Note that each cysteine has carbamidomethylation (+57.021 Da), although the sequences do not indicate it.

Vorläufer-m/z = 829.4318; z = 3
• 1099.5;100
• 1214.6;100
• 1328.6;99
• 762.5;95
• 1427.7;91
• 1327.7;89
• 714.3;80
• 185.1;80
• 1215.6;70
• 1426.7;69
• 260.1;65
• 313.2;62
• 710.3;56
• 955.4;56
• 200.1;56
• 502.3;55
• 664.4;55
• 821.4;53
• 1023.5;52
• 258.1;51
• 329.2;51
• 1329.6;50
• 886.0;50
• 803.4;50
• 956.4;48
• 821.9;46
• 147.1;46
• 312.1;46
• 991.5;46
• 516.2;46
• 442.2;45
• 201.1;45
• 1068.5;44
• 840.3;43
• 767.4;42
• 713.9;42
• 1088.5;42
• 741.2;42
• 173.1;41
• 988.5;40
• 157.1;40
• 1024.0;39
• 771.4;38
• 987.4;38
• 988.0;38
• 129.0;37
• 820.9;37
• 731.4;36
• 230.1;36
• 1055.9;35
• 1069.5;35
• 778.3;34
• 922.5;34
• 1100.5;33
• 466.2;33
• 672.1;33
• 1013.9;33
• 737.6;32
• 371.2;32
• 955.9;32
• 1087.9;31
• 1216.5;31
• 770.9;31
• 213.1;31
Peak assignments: 147.1 y1; 260.1 y2; 502.3 y4; 714.3 y6; 1099.5 y9; 1214.6 y10; 1327.7 y11; 664.4 y11++; 1426.7 y12; 713.9 y12++; 770.9 y13++; 821.4 y14++; 886.0 y15++; 987.4 y17++; 1023.5 y18++; 1087.9 y19++; 185.1 b2; 313.2 b3; 442.2 b4; 129.0 y1-H2O; 157.1 a2; 1100.5 y9 iso1; 1215.6 y10 iso1
Putative peptide: IAQEAGM(ox)ETLVLDQTRPDIELK (confidence 0.99)
Formula: C106H180N28O38S | Theoretical neutral mass: 2485.2734 Da | Explained intensity: 42% | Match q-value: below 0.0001 | Neutral mass: 2485.274 Da | Residues whose order the peaks leave open: I1-A2, G6-M7, Q14-R16, P17-D18, I19-E20

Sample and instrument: Species of origin: Trichodesmium erythraeum IMS101. The digest was prepared with trypsin. The mass spectrometer was Orbitrap Fusion. The fragment scans are low resolution (about ±0.5 m/z).